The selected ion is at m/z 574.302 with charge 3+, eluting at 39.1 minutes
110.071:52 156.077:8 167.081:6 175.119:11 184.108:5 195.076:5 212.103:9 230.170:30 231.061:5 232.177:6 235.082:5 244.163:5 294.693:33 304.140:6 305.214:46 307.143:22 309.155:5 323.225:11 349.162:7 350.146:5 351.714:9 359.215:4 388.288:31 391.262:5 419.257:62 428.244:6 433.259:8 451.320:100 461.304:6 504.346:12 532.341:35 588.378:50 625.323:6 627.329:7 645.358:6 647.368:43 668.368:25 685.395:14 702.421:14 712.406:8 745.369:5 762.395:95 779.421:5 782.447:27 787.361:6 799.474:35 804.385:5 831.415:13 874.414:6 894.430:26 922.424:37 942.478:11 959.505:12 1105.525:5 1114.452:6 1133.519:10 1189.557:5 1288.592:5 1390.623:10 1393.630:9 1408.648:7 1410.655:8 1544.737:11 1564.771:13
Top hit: (tmtpro)-NIDDC(cam)PNHK(tmtpro)
Confidence in the match: 99%
Also possible: none
Monoisotopic mass: 1719.8859 Da
Matched intensity: 70%
Measured neutral mass: 1719.884 Da
Residues the ladder does not order: none
Fragment matches: 110.071 -> immonium H | 184.108 -> internal PN-CO | 212.103 -> internal PN | 231.061 -> internal DD | 294.693 -> y2^2 | 305.214 -> intact tag | 349.162 -> internal PNH | 351.714 -> y3^2 | 391.262 -> a1 | 419.257 -> b1 | 451.320 -> y1 | 504.346 -> a2 | 532.341 -> b2 | 588.378 -> y2 | 647.368 -> b3 | 685.395 -> y3-NH3 | 702.421 -> y3 | 745.369 -> b4-NH3 | 762.395 -> b4 | 782.447 -> y4-NH3 | 799.474 -> y4 | 894.430 -> a5 | 922.424 -> b5 | 942.478 -> y5-NH3 | 959.505 -> y5 | 1105.525 -> a7 | 1133.519 -> b7 | 1189.557 -> y7

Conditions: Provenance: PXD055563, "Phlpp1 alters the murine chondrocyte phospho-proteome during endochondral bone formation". Sample organism: Mus musculus. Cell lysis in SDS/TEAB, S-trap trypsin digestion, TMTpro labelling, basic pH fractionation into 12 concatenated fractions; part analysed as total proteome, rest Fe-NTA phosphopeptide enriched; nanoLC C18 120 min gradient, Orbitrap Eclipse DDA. The protease used was trypsin.